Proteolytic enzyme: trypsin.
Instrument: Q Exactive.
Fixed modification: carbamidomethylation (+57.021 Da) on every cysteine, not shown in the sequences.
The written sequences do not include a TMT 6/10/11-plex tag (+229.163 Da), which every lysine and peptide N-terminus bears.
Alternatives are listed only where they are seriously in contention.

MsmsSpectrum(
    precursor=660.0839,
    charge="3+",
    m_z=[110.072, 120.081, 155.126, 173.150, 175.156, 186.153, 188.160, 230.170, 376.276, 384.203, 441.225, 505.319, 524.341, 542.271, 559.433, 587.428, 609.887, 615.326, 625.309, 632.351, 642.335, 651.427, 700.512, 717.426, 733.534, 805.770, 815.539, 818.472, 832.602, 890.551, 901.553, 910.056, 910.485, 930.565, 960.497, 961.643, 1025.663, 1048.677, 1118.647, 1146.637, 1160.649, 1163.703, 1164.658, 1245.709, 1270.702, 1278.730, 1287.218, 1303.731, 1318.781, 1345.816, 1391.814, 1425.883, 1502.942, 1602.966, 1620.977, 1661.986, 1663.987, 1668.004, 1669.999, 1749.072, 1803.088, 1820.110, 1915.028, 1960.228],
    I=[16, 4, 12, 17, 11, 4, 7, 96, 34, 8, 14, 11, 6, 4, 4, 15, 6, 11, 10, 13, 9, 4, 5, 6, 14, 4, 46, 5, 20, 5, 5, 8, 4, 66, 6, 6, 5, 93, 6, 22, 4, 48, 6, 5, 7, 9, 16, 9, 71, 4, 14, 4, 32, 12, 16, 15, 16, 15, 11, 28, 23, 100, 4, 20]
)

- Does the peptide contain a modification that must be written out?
  The answer is no.

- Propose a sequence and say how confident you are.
  KLDDSEVKK (99%)

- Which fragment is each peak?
  376.276 is y1, 733.534 is y2, 832.602 is y3, 961.643 is y4, 1048.677 is y5, 1163.703 is y6, 1278.730 is y7, 1391.814 is y8, 587.428 is b1, 700.512 is b2, 815.539 is b3, 930.565 is b4, 1146.637 is b6, 1245.709 is b7, 1602.966 is b8, 559.433 is a1, 1118.647 is a6, 230.170 is tag ion

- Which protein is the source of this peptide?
  Sex pheromone staph-cAM373 (camS, Q8L313), residues 213 to 221; it is shared, with other genes numbering 10.

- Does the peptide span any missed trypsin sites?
  2 skipped, after K1 and K8.